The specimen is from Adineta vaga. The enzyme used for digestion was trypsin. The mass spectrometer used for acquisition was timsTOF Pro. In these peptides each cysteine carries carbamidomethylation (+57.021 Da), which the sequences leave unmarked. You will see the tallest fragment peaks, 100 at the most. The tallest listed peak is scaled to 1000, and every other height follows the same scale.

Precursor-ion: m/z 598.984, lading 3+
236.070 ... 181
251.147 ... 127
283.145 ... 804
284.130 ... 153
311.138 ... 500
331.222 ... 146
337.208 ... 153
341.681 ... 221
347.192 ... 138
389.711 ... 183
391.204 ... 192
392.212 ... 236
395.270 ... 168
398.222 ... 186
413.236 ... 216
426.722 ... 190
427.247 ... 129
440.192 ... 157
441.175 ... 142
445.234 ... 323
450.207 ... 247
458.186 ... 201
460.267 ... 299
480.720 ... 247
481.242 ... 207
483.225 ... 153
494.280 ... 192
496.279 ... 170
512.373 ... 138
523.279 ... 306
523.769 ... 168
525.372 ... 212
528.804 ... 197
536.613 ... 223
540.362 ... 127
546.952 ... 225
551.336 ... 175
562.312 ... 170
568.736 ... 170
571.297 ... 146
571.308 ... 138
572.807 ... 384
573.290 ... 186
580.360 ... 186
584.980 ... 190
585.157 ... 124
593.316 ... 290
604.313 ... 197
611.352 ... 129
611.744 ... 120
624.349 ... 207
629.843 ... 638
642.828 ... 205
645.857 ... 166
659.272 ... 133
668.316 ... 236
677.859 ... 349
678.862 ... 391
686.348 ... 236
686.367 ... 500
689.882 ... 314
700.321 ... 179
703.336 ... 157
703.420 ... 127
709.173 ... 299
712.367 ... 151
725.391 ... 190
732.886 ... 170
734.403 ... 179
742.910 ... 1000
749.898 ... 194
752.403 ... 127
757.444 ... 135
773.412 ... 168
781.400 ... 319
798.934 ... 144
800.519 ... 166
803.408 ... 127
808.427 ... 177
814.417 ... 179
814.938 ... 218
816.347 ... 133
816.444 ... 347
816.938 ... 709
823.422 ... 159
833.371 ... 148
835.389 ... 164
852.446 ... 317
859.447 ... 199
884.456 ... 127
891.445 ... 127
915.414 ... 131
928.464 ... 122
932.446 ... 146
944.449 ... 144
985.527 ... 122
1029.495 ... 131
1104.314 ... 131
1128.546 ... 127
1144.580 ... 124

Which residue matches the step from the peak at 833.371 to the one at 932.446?
The spacing comes out at 99.075. That corresponds to valine (V), residue mass 99.068.

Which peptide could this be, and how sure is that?
YFLNLVLVDEEERR (99%)

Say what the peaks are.
- 331.222: y2
- 460.267: y3
- 833.371: y6
- 932.446: y7
- 1144.580: y9
- 572.807: y9++
- 686.367: y11++
- 742.910: y12++
- 816.444: y13++
- 311.138: b2
- 571.297: y4-H2O
- 816.347: y6-NH3
- 915.414: y7-NH3
- 677.859: y11-NH3++
- 734.403: y12-NH3++
- 283.145: a2
- 593.316: prec-NH3+++